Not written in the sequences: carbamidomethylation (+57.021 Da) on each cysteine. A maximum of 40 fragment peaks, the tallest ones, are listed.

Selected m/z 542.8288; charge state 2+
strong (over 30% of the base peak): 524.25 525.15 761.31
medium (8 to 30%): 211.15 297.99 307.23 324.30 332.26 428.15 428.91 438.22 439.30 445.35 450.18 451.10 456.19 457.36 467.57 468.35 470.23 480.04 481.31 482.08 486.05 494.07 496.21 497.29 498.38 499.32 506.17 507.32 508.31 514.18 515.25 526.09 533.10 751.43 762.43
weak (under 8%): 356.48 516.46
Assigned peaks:
b2 211.15
b3 324.30
y3 450.18
y6 761.31
y6 isotope 762.43
Ranked matches:
  LPIPVDKFR (firm, 98%)
Modifications: none | Chemical formula: C52H85N13O12 | Theoretical neutral mass: 1083.6441 Da | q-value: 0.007 | Neutral mass: 1083.643 Da

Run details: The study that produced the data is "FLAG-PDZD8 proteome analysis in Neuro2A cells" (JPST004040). Species sampled: Mus musculus. Sample details: strain: Neuro2A; material: cells; extract: anti-FLAG immunoprecipitate, SDS-PAGE gel. Proteins were cut into peptides with trypsin. The instrument in this experiment was LTQ Orbitrap. Expect fragment mass errors of up to 0.5 m/z.